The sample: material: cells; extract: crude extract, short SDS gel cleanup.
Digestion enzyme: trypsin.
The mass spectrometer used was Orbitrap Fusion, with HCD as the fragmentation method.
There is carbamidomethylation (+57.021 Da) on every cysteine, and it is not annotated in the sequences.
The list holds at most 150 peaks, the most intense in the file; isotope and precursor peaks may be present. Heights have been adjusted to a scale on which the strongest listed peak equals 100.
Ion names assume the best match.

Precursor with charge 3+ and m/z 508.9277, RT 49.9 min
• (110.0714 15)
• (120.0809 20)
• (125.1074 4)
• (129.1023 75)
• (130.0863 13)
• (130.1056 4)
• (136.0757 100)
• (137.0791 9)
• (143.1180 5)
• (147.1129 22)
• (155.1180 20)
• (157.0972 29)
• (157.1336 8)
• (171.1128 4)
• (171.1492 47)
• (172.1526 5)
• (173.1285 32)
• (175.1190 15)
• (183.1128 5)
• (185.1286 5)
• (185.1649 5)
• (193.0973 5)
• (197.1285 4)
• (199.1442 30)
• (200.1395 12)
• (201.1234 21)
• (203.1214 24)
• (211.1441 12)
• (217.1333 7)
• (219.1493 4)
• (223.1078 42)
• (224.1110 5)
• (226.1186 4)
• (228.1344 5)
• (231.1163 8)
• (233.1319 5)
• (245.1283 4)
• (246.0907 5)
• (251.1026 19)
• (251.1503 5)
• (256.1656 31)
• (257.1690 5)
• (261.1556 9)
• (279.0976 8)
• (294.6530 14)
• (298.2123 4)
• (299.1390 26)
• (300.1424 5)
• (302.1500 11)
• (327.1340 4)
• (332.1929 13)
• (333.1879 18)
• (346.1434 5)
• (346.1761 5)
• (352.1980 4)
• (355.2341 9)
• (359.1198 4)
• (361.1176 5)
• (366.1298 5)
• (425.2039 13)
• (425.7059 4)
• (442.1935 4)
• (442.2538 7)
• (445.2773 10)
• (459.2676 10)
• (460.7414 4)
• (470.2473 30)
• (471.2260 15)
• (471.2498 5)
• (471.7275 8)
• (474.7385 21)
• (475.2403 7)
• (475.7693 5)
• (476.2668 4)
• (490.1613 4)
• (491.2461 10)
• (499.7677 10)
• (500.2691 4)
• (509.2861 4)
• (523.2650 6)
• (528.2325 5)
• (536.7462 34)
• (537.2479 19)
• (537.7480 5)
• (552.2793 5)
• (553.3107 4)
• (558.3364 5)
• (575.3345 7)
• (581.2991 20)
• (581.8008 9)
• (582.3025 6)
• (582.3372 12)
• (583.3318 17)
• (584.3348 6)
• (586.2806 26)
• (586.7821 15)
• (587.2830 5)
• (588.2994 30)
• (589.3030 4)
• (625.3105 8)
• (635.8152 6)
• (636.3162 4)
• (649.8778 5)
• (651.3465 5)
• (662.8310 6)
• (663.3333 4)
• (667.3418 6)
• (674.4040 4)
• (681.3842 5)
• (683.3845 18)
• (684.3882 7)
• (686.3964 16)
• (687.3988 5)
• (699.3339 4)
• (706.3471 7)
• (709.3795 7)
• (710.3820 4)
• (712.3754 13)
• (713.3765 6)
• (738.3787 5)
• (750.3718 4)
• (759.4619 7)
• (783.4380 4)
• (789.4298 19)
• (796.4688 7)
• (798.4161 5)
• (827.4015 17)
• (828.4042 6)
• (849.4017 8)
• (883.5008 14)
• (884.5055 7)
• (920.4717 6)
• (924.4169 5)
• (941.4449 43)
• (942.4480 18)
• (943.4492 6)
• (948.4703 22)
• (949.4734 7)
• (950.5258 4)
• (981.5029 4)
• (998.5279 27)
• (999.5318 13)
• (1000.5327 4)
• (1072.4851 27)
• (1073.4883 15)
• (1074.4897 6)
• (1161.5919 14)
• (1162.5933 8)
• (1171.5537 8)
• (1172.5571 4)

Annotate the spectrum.
147.1129 is y1, 261.1556 is y2, 332.1929 is y3, 445.2773 is y4, 582.3372 is y5, 683.3845 is y6, 796.4688 is y7, 883.5008 is y8, 442.2538 is y8++, 998.5279 is y9, 499.7677 is y9++, 1161.5919 is y10, 581.2991 is y10++, 662.8310 is y11++, 706.3471 is y12++, 201.1234 is b2, 129.1023 is y1-H2O, 130.0863 is y1-NH3, 333.1879 is y6-H2O++, 981.5029 is y9-NH3, 183.1128 is b2-H2O, 346.1761 is b3-H2O, 173.1285 is a2, 352.1980 is LTH internal, 366.1298 is YDS internal, 110.0714 is imm(H), 136.0757 is imm(Y), 130.1056 is y1-H2O iso1, 137.0791 is imm(Y) iso1, 500.2691 is y9++ iso1, 581.8008 is y10++ iso1, 582.3025 is y10++ iso2, 663.3333 is y11++ iso1, 684.3882 is y6 iso1, 884.5055 is y8 iso1, 999.5318 is y9 iso1, 1000.5327 is y9 iso2, 1162.5933 is y10 iso1

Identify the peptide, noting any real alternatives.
{"LSYYDSLTHLANK": "99%"}

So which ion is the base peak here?
m/z 136.0757, ion imm(Y), the immonium ion of tyrosine.